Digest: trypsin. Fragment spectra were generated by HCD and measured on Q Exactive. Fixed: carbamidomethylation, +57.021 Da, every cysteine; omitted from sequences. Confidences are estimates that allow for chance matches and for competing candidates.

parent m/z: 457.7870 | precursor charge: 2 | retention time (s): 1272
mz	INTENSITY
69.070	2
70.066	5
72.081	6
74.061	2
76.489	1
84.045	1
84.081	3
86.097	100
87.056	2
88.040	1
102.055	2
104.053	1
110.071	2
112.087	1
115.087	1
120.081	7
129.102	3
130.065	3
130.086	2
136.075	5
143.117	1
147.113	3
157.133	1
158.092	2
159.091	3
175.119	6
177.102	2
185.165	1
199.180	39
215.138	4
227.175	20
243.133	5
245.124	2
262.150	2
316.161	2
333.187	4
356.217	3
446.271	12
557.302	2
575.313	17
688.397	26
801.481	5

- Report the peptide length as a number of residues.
  Length: 8 residues.

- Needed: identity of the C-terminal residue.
  Arginine (R).

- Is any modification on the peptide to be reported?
  The answer is no.

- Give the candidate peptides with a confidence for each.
  * ILIELASR (near certain, 99%)

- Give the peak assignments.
  m/z 86.097: Imm-L/I
m/z 199.180: a2+
m/z 688.397: y6+
m/z 227.175: b2+
m/z 575.313: y5+
m/z 446.271: y4+
m/z 175.119: y1+
m/z 243.133: IE internal
m/z 801.481: y7+
m/z 215.138: IE-CO internal
m/z 333.187: y3+
m/z 356.217: LIE internal
m/z 245.124: y2-NH3+
m/z 102.055: Imm-E
m/z 557.302: y5-H2O+
m/z 262.150: y2+
m/z 316.161: y3-NH3+
m/z 158.092: y1-NH3+
m/z 84.045: Imm-E-H2O
m/z 112.087: Imm-R-NH3

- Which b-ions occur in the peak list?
  b2.